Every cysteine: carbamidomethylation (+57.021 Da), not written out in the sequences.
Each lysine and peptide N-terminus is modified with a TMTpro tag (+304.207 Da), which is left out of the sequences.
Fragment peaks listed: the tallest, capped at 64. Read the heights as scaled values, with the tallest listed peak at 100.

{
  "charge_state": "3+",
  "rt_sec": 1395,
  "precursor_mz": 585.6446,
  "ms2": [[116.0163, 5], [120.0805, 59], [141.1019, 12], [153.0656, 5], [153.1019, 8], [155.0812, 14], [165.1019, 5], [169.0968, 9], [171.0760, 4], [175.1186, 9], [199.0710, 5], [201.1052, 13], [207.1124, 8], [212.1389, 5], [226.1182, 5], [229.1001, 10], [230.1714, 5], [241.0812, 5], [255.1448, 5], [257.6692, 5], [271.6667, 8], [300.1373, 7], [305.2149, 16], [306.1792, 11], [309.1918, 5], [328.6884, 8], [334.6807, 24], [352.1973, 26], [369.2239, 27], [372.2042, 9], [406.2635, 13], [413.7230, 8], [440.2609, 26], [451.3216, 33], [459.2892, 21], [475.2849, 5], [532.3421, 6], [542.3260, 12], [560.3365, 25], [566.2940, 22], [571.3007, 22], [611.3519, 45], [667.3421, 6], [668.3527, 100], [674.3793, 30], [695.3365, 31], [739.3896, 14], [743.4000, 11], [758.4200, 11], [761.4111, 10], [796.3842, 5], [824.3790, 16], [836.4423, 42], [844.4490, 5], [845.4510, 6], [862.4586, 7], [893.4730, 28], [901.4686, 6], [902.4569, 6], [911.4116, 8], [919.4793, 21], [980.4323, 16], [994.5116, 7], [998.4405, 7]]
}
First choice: PGTNSTGPAPMAPPR
Probability: 99%
Runners-up: none found
PTMs: only the fixed ones | Chemical formula: C69[13C]7H124N20[15N]2O23S | Calculated mass: 1753.9106 Da | Protein: Transcription intermediary factor 1-beta (TRIM28, Q13263) | Position in protein: 413-427 | Taxon: Homo sapiens | Residues whose order the peaks leave open: P1-G2
Annotated peaks: 668.3527 y6+, 836.4423 y8+, 674.3793 b4+, 893.4730 y9+, 369.2239 y3+, 352.1973 y3-NH3+, 440.2609 y4+, 560.3365 b3+, 334.6807 y6++, 571.3007 y5+, 459.2892 b2+, 919.4793 b7+, 305.2149 cleaved tag, 739.3896 y7+, 155.0812 internal GP, 201.1052 internal PM-CO, 542.3260 b3-H2O+, 141.1019 internal PA-CO, 743.4000 b5-H2O+, 761.4111 b5+, 229.1001 internal PM, 169.0968 internal PA, 175.1186 y1+, 300.1373 internal APM, 994.5116 y10+, 862.4586 b6+, 532.3421 a3+, 902.4569 b7-NH3+, 901.4686 b7-H2O+, 255.1448 y2-NH3+, 844.4490 b6-H2O+, 226.1182 internal GPA

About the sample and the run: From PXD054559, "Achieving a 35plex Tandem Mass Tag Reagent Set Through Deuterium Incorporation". Material from Homo sapiens was analysed. Conditions of this sample: material: cells. Proteolysis was carried out with trypsin. Note that fragmentation was by HCD.